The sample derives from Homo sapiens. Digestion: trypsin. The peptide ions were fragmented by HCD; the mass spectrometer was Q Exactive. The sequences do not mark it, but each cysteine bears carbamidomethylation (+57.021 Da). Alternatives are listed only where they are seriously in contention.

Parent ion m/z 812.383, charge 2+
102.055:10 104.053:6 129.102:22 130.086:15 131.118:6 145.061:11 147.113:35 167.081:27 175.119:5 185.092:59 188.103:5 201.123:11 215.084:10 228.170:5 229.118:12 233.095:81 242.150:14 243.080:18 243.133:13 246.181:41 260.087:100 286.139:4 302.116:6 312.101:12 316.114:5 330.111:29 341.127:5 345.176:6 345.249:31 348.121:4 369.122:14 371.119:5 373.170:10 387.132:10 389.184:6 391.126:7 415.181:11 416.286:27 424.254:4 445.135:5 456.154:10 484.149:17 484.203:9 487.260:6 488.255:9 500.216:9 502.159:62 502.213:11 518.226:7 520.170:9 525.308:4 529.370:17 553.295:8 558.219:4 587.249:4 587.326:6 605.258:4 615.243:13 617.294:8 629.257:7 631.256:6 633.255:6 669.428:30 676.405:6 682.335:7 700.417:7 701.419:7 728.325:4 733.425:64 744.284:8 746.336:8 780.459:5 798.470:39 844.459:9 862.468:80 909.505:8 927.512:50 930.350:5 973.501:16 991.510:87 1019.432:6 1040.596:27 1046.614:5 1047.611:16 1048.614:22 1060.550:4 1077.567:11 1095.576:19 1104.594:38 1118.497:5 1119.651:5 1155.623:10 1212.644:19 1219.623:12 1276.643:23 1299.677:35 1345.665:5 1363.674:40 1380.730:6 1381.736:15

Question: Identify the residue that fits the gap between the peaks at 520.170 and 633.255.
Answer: For a gap of 113.085, the match is leucine or isoleucine (L/I), with residue mass 113.084.

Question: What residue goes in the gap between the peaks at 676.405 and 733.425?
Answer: Between the peaks lies a gap of 57.020, matching glycine (G), for which the residue mass is 57.021.

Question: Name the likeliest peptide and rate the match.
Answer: EMSGDLEEGM(ox)LAVVK
Reliability: near certain, 99%

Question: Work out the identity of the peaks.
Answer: 260.087 (internal-SGD), 991.510 (y9+), 233.095 (a2+), 862.468 (y8+), 733.425 (y7+), 502.159 (b5-H2O+), 927.512 (y9-CH4SO+), 246.181 (y2+), 1363.674 (y13+), 798.470 (y8-CH4SO+), 1104.594 (y10+), 147.113 (y1+), 1299.677 (y13-CH4SO+), 345.249 (y3+), 669.428 (y7-CH4SO+), 330.111 (b3-H2O+), 416.286 (y4+), 1040.596 (y10-CH4SO+), 1276.643 (y12+), 129.102 (y1-H2O+), 1212.644 (y12-CH4SO+), 243.080 (b2-H2O+), 529.370 (y5+), 973.501 (y9-H2O+), 130.086 (y1-NH3+), 243.133 (internal-LE), 615.243 (b6-H2O+), 1219.623 (y11+), 229.118 (internal-DL), 415.181 (internal-GDLE), 145.061 (internal-SG), 201.123 (internal-DL-CO), 387.132 (b4-H2O+), 1155.623 (y11-CH4SO+), 373.170 (internal-SGDL), 102.055 (a1+), 520.170 (b5+), 844.459 (y8-H2O+), 744.284 (b7-H2O+), 391.126 (internal-MSGD), 682.335 (y13++), 104.053 (imm(M)), 633.255 (b6+), 676.405 (y6+), 389.184 (internal-GM(ox)LA), 228.170 (y2-H2O+), 930.350 (b9-H2O+), 316.114 (internal-EEG), 1345.665 (y13-H2O+), 605.258 (a6+), 348.121 (b3+), 286.139 (internal-GDL)

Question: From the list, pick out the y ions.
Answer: y1, y2, y3, y4, y5, y6, y7, y8, y9, y10, y11, y12 and y13.

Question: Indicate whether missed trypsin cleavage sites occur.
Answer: Zero missed sites.

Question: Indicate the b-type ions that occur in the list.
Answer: b3, b5 and b6.

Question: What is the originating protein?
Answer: Annexin A11 (ANXA11, P50995), residues 413 to 427.